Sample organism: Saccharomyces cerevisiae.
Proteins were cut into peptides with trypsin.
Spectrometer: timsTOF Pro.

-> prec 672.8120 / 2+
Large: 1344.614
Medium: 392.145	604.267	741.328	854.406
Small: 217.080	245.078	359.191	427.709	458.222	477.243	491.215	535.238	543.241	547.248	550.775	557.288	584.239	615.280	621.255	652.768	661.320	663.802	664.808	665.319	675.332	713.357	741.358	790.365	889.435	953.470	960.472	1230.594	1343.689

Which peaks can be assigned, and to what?
547.248,y4
604.267,y5
741.328,y6
854.406,y7
427.709,y7^2+
477.243,y8^2+
550.775,y9^2+
245.078,b2
392.145,b3
491.215,b4
741.358,b6
217.080,a2
713.357,a6
663.802,parent-18^2+
1344.614,parent

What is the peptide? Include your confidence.
* DEFVLHGENER, probability 99%

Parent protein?
DNA-directed RNA polymerase I subunit RPA49 (RPA49, Q01080), residues 49 to 59.

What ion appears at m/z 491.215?
It is b4 at m/z 491.215: the first 4 residues (DEFV), charge 1+.

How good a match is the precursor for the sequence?
m/z calculated: 672.8126. Resulting error: -0.9 ppm.